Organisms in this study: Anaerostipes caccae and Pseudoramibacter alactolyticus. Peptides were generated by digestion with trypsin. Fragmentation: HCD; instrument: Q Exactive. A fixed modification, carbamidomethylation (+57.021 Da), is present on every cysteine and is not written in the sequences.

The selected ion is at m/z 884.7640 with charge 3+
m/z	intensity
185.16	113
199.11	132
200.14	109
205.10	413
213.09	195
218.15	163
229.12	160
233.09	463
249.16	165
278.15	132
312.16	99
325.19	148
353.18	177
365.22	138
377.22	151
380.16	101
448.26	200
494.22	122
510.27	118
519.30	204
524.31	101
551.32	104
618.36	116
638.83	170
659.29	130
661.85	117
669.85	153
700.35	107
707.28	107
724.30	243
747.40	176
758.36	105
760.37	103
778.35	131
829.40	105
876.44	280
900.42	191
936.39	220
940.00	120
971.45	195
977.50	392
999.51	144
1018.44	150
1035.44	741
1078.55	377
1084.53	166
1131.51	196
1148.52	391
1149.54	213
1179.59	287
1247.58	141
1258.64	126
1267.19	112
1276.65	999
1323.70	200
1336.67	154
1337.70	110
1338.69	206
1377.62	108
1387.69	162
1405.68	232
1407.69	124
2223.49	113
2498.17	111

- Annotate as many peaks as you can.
  y2+ at 278.15, y3+ at 377.22, y4+ at 448.26, y5+ at 519.30, y6+ at 618.36, y7+ at 747.40, y8+ at 876.44, y9+ at 977.50, y10+ at 1078.55, y11+ at 1179.59, y12+ at 1276.65, y12++ at 638.83, y13+ at 1405.68, b6+ at 724.30, b8+ at 936.39, b9+ at 1035.44, b10+ at 1148.52, b11+ at 1247.58, y12-H2O+ at 1258.64, y13-H2O+ at 1387.69, b6-NH3+ at 707.28, b9-CH4SO+ at 971.45, b10-CH4SO+ at 1084.53, b10-NH3+ at 1131.51, a2+ at 249.16, internal PT at 199.11, internal PD at 213.09, internal VE at 229.12, internal PDV at 312.16, internal PDVLV at 524.31, internal PTTTEE at 659.29

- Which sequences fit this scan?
    IYGENM[Oxidation]PDVLVEPTTTEEVAAVMK	0.99

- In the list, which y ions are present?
  y2, y3, y4, y5, y6, y7, y8, y9, y10, y11, y12 and y13.

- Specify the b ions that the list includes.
  b6, b8, b9, b10 and b11.

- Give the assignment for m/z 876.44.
  Peak m/z 876.44 -> y8+: the last 8 residues (EEVAAVMK), charge 1+.

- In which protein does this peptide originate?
  Putative glycolate oxidase, subunit GlcD (HMP0721_1530, E6MHP5, Pseudoramibacter alactolyticus), residues 42 to 65.